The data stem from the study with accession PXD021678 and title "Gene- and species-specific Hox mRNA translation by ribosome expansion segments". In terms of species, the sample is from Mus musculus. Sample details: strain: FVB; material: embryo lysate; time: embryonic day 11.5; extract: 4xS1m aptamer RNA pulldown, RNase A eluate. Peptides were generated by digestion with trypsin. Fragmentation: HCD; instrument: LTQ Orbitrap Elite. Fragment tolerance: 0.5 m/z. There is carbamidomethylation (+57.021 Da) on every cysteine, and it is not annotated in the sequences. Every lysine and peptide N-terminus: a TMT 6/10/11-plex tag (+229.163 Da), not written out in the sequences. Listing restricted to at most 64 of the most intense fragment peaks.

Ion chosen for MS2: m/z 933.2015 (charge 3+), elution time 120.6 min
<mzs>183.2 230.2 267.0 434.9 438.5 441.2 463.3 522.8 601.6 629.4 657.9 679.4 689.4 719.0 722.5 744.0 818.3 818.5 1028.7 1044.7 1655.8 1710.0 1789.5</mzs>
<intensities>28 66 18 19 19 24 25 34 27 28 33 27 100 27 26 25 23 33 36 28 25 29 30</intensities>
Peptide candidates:
* EKLSQVNGATPVSPIEPESK: 0.90
Modified residues: only the fixed ones | Monoisotopic mass: 2796.5842 Da | Precursor error: -0.5 ppm | Explained intensity: 47% | Cleavages seen: 8 of 19 | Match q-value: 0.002 | Protein's organism: Mus musculus | Order not fixed by the main ion series: E1-Q5, V6-N7, A9-T10, P11-S13, P14-I15, P17-E18, S19-K20
Interpreted peaks: 463.3 y2+; 689.4 y4+; 818.5 y5+; 1028.7 y7+; 1044.7 b5+; 522.8 b5++; 629.4 b7++; 657.9 b8++; 744.0 b10++